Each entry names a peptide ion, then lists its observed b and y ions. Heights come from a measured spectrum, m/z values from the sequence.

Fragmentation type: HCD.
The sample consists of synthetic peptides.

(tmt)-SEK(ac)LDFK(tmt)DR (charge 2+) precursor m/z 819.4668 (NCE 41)
(1463.815, 80) (b8) | (1192.689, 100) (y7) | (1022.583, 80) (y6) | (991.530, 60) (b6) | (909.499, 90) (y5) | (844.461, 609) (b5) |
(794.472, 679) (y4) | (732.411, 90) (b8++) | (729.434, 180) (b4) | (616.350, 509) (b3) | (446.245, 470) (b2) | (397.740, 70) (y4++) |
(317.202, 380) (b1) | (290.146, 100) (y2) | (175.119, 999) (y1)

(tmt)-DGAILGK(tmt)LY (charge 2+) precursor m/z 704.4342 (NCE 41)
(1063.671, 180) (y8) | (1006.650, 30) (y7) | (935.613, 110) (y6) | (822.529, 360) (y5) | (756.445, 230) (b6) | (709.445, 440) (y4) |
(699.424, 410) (b5) | (652.423, 100) (y3) | (613.897, 70) (b8++) | (586.340, 809) (b4) | (557.355, 330) (b7++) | (473.256, 999) (b3) |
(402.219, 210) (b2) | (345.197, 390) (b1) | (295.165, 10) (y2) | (182.081, 20) (y1)

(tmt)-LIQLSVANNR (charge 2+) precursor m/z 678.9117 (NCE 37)
(1068.661, 70) (b8) | (1014.569, 639) (y9) | (954.619, 140) (b7) | (901.485, 440) (y8) | (784.513, 350) (b5) | (773.426, 270) (y7) |
(697.481, 270) (b4) | (660.342, 280) (y6) | (584.397, 470) (b3) | (573.310, 70) (y5) | (474.242, 110) (y4) | (456.338, 400) (b2) |
(403.205, 50) (y3) | (343.254, 999) (b1) | (289.162, 60) (y2) | (175.119, 380) (y1)

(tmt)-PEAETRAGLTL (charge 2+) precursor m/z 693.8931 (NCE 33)
(1060.563, 71) (y10) | (931.521, 357) (y9) | (860.484, 71) (y8) | (757.393, 71) (b5) | (731.441, 999) (y7) | (656.345, 963) (b4) |
(630.393, 107) (y6) | (628.346, 928) (b10++) | (577.822, 285) (b9++) | (527.303, 107) (b3) | (521.280, 107) (b8++) | (492.769, 107) (b7++) |
(457.251, 285) (b6++) | (456.266, 464) (b2) | (233.150, 428) (y2) | (132.102, 71) (y1)